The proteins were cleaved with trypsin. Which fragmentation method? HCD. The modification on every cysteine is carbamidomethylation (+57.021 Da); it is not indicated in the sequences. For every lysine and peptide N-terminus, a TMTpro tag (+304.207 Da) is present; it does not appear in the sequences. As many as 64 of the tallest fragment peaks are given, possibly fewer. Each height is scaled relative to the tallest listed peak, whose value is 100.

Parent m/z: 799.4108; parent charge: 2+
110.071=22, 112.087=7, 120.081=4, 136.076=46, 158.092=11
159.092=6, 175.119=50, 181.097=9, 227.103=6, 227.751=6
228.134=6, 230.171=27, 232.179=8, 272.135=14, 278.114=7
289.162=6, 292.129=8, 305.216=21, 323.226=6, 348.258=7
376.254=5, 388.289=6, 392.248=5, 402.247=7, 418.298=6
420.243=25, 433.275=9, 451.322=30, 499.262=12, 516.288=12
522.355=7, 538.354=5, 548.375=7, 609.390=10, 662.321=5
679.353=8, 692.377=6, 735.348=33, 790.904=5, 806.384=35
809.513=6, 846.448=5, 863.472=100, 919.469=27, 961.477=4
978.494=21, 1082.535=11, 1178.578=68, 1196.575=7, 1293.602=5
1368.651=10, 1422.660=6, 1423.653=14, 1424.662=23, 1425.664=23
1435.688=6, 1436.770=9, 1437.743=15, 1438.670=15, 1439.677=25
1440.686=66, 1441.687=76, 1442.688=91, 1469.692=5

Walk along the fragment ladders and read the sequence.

The precursor at m/z 799.4108, charge 2+, has a neutral mass of 1596.807 Da.

y ions read from the C-terminal end; the starting point is water plus a proton (19.018):
y1 175.119: +156.101 = R
y2 289.162: +114.043 = N
y3 402.247: +113.085 = L/I
y4 516.288: +114.041 = N
y5 679.353: +163.065 = Y
y7 863.472: +184.119 = a gap that may be A + L/I (this step gives no order)
y8 978.494: +115.022 = D
y10 1178.578: +200.084 = a gap that may be A + E (this step gives no order)
The whole peptide (MH+) lies 419.24 above the last y ion, matching D with the terminal +304.21

Reading from the N-terminal end, the b series starts at a proton (1.007):
b1 420.243: +419.236 = D with the terminal +304.21
b ion 735.348: +315.105 = a gap that may be E + W (this step gives no order)
b ion 806.384: +71.036 = A
b ion 919.469: +113.085 = L/I
b ion 1082.535: +163.066 = Y
b ion 1196.575: +114.040 = N
Gap from the last b ion to MH+ - H2O: 383.23 = a gap that this step does not resolve

Putting the steps together: D{200.084}DALYNLNR. This is not a full sequence. L is written for L/I.

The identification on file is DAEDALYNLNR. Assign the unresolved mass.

The gap of 200.084 is AE, calculated 200.080.
Peptide mass: 1596.807 Da (calculated).

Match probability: 99%
Fragment assignments: y7 863.472, y10 1178.578, y1 175.119, Y immonium 136.076, b5 806.384, b4 735.348, b6 919.469, b1 420.243, whole tag 305.216, y8 978.494, y2-NH3 272.135, y4 516.288, y4-NH3 499.262, y1-NH3 158.092, b7 1082.535, y5 679.353, internal YN 278.114, R-NH3 immonium 112.087, b8 1196.575, y3 402.247, y2 289.162, internal NL 228.134, precursor-NH3^2+ 790.904, y7-NH3 846.448, a1 392.248, y5-NH3 662.321, y8-NH3 961.477